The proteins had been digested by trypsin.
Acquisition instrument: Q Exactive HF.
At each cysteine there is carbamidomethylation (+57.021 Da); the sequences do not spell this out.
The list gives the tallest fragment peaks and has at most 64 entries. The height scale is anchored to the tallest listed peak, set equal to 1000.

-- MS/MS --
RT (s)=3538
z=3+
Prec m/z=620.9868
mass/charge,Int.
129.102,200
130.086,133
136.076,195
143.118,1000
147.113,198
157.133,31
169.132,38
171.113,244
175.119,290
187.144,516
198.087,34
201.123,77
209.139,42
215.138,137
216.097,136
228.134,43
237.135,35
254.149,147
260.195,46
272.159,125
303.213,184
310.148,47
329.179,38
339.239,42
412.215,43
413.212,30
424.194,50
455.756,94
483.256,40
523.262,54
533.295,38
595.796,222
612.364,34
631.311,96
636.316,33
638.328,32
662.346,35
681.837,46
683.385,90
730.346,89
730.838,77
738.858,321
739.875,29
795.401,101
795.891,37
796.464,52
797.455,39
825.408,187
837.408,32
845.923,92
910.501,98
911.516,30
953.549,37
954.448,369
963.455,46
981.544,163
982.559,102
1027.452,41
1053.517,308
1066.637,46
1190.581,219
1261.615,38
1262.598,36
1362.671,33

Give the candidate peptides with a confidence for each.
* GITINSAHIEYETEKR, probability 99%

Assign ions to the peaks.
175.119 = y1, 303.213 = y2, 662.346 = y5, 825.408 = y6, 413.212 = y6++, 954.448 = y7, 638.328 = y10++, 1362.671 = y11, 681.837 = y11++, 738.858 = y12++, 795.401 = y13++, 845.923 = y14++, 171.113 = b2, 272.159 = b3, 730.346 = y12-NH3++, 837.408 = y14-NH3++, 254.149 = b3-H2O, 143.118 = a2, 187.144 = internal IT-CO, 215.138 = internal IT, 228.134 = internal IN, 329.179 = internal TIN, 136.076 = imm Y

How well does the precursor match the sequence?
The expected m/z is 620.9865, making the error +0.4 ppm.

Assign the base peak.
Ion a2 is the peak at m/z 143.118: the first 2 residues (GI), charge 1+, minus CO.